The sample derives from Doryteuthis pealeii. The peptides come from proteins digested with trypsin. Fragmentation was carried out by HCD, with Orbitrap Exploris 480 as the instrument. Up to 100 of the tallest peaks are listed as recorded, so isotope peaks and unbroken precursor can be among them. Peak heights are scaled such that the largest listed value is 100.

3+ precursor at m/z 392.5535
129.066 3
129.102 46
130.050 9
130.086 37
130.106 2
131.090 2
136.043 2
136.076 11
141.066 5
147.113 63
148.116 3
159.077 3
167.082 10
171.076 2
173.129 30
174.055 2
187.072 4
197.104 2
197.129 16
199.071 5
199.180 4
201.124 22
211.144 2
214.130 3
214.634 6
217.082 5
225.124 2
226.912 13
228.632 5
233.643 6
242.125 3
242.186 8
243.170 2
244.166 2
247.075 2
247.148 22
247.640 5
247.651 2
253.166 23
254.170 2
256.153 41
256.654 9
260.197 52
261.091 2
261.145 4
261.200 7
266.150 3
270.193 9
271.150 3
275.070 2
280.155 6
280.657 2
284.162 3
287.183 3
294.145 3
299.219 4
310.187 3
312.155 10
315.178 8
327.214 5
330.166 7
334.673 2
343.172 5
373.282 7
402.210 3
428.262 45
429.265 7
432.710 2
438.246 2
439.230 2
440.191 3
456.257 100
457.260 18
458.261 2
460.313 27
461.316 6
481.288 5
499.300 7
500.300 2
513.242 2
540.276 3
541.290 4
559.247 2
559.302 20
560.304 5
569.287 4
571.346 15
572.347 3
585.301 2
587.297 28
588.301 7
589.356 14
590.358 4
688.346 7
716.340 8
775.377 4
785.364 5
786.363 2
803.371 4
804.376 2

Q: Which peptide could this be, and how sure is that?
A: LRGEMESILK
Assignment confidence: 99%

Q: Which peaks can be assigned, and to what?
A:
129.10  y_1-H2O
130.09  y_1-NH3
130.11  y_1-H2O iso1
131.09  y_1-NH3 iso1
147.11  y_1
148.12  y_1 iso1
159.08  int GE-CO
173.13  int SI-CO
187.07  int GE
199.07  int ES-H2O
201.12  int SI
214.13  int RG
217.08  int ES
228.63  b_4^2
242.19  y_2-H2O
243.17  y_2-NH3
253.17  b_2-NH3
254.17  b_2-NH3 iso1
260.20  y_2
261.09  int EM
261.20  y_2 iso1
270.19  b_2
299.22  a_3
310.19  b_3-NH3
312.16  int ESI-H2O
327.21  b_3
330.17  int ESI
343.17  int RGE
373.28  y_3
428.26  a_4
429.27  a_4 iso1
438.25  b_4-H2O
439.23  b_4-NH3
456.26  b_4
457.26  b_4 iso1
458.26  b_4 iso2
460.31  y_4
461.32  y_4 iso1
559.30  a_5
560.30  a_5 iso1
569.29  b_5-H2O
571.35  y_5-H2O
572.35  y_5-H2O iso1
587.30  b_5
588.30  b_5 iso1
589.36  y_5
590.36  y_5 iso1
688.35  a_6
716.34  b_6
775.38  a_7
785.36  b_7-H2O
786.36  b_7-H2O iso1
803.37  b_7
804.38  b_7 iso1